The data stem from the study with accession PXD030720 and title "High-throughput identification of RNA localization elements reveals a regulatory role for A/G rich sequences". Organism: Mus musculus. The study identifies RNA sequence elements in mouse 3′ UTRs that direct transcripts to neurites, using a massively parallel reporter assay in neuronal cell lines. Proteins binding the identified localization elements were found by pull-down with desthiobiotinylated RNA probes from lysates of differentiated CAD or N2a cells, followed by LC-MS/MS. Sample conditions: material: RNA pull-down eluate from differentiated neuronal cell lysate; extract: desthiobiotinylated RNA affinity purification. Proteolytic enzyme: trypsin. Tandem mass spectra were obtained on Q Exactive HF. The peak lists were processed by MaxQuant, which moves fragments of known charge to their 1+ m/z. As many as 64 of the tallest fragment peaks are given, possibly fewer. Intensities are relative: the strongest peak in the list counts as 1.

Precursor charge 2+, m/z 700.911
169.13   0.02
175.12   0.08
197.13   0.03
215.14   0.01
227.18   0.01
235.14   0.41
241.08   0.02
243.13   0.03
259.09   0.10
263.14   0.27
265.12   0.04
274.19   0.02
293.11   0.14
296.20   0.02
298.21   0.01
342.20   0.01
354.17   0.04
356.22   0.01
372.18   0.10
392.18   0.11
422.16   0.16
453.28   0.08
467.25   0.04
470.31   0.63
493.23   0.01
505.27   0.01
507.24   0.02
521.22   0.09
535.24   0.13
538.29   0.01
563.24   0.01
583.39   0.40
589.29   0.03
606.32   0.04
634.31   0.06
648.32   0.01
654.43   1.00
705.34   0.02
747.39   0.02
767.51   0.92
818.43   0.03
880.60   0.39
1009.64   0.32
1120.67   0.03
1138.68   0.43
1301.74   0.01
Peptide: VYEELLAIPVVR - secure
Modifications: none | Molecular formula: C66H109N15O18 | Matched intensity: 97% | Cleavages seen: 10 of 11 | Measured neutral mass: 1399.807 Da | Stretches of unproven order: P9-V10
Annotated peaks: 654.43 is y6, 767.51 is y7, 470.31 is y4, 1138.68 is y10, 235.14 is a2, 583.39 is y5, 880.60 is y8, 1009.64 is y9, 263.14 is b2, 422.16 is internal-YEE, 293.11 is internal-YE, 535.24 is internal-YEEL, 392.18 is b3, 259.09 is internal-EE, 372.18 is internal-EEL, 521.22 is b4, 453.28 is y4-NH3, 175.12 is y1, 634.31 is b5, 265.12 is internal-YE-CO, 354.17 is internal-EEL-H2O, 606.32 is a5, 243.13 is internal-EL, 818.43 is b7, 1120.67 is y10-H2O, 197.13 is internal-PV, 296.20 is internal-PVV, 274.19 is y2, 241.08 is internal-EE-H2O, 747.39 is b6, 169.13 is internal-PV-CO, 298.21 is internal-LLA, 227.18 is internal-LL, 493.23 is a4, 1301.74 is y11, 215.14 is internal-EL-CO, 356.22 is internal-ELL